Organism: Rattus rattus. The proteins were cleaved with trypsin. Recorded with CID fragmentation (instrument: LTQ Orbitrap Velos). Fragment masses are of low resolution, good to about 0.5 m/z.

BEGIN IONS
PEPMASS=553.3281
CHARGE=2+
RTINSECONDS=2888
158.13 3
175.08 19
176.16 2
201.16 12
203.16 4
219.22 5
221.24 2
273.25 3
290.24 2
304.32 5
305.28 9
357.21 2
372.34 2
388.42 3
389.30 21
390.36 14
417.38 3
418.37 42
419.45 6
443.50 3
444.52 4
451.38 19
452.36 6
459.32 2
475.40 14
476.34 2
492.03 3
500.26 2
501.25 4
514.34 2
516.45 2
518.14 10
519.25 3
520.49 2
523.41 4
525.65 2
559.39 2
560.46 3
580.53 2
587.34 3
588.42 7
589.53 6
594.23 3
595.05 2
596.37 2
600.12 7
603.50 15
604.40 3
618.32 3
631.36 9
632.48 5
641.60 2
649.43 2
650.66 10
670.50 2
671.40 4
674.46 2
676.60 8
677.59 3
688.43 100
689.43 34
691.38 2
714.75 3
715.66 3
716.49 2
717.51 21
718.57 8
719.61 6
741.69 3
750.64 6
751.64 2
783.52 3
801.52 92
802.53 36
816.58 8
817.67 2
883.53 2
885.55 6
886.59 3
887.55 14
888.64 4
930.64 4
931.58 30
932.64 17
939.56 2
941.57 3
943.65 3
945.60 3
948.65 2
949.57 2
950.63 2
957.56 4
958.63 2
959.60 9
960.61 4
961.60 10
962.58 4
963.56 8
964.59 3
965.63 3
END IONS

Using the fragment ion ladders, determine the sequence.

The precursor ion at m/z 553.3281 carries charge 2+, so its neutral mass is 1104.642 Da.

The y ladder begins at 19.018 (water plus a proton) and is read from the C-terminus:
y1 175.08: +156.06 = R
y2 290.24: +115.16 = D
y3 389.30: +99.06 = V
y5 631.36: +242.06 = possibly E + L/I, or N + Q
y6 688.43: +57.07 = G
Interval from the last y ion to the full peptide (MH+): 417.22 = L/I with the terminal +304.21

b ions in order from the N-terminus, measured from a proton (1.007):
b1 418.37: +417.36 = L/I with the terminal +304.21
b2 475.40: +57.03 = G
b3 588.42: +113.02 = L/I
b4 717.51: +129.09 = E
b5 816.58: +99.07 = V
b6 931.58: +115.00 = D
Whole peptide (MH+, less water) minus the last b ion: 156.06 = R

The matching peptide is (itraq8)-IGLEVDR; 1104.645 Da is its calculated mass. The steps do not tell L from I, so the letters chosen there are not shown by the ladders.

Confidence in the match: 99%
Fragment ions: y_1-NH3 at 158.13 | y_1 at 175.08 | y_2 at 290.24 | y_3 at 389.30 | b_1 at 418.37 | b_1 13C at 419.45 | b_2 at 475.40 | b_2 13C at 476.34 | y_4-H2O at 500.26 | y_4-NH3 at 501.25 | a_3 at 560.46 | b_3 at 588.42 | y_5 at 631.36 | y_6-H2O at 670.50 | y_6-NH3 at 671.40 | y_6 at 688.43 | y_6 13C at 689.43 | b_4 at 717.51 | b_4 13C at 718.57 | b_5 at 816.58 | b_5 13C at 817.67 | b_6 at 931.58 | b_6 13C at 932.64